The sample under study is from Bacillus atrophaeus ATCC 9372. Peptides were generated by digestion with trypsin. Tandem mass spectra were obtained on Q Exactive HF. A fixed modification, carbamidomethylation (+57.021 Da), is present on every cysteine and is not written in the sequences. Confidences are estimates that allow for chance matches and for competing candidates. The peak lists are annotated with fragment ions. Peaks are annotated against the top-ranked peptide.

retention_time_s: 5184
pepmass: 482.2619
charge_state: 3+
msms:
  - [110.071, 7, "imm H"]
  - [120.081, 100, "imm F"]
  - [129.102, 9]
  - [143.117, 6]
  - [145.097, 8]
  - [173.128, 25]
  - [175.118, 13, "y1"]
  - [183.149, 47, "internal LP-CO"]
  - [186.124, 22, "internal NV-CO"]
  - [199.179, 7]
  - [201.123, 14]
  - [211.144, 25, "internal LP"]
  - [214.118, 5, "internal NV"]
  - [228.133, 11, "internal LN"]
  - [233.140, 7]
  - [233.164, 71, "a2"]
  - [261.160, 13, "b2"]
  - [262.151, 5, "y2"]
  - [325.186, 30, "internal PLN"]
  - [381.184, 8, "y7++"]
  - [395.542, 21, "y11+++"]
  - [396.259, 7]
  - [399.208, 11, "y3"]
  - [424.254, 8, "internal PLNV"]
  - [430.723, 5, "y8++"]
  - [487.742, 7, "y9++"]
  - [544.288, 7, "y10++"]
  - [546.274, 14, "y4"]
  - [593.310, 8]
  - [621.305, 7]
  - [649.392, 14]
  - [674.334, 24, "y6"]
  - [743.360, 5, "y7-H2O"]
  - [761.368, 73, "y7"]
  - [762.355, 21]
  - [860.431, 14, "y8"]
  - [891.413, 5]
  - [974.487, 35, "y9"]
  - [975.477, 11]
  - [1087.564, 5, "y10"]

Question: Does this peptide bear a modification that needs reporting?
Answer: No, none to report.

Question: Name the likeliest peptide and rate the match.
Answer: FLPLNVSGAFHSR 0.99